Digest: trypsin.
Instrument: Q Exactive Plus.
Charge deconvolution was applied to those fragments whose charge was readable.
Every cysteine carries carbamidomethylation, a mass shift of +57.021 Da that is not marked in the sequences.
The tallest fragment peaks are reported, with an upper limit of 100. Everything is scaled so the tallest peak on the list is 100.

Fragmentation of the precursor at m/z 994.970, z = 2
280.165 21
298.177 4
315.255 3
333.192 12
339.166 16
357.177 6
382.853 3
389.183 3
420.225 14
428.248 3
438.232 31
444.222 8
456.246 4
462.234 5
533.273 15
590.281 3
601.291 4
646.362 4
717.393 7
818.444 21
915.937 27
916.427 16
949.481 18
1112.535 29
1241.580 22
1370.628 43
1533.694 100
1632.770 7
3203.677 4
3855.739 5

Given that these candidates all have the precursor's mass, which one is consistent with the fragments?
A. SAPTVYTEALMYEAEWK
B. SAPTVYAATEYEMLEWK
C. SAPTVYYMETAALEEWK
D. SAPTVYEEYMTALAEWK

Result: D, SAPTVYEEYMTALAEWK.

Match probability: 99%
Ion assignments: 333.192 -> y2 +WK; 462.234 -> y3 +E; 533.273 -> y4 +A; 646.362 -> y5 +L; 717.393 -> y6 +A; 818.444 -> y7 +T; 949.481 -> y8 +M; 1112.535 -> y9 +Y; 1241.580 -> y10 +E; 1370.628 -> y11 +E; 1533.694 -> y12 +Y; 1632.770 -> y13 +V; 915.937 -> y15^2 +PT; 357.177 -> b4; 456.246 -> b5 +V; 444.222 -> y3-H2O; 339.166 -> b4-H2O; 438.232 -> b5-H2O; 428.248 -> a5; 280.165 -> internal PTV-H2O; 298.177 -> internal PTV; 590.281 -> internal PTVYE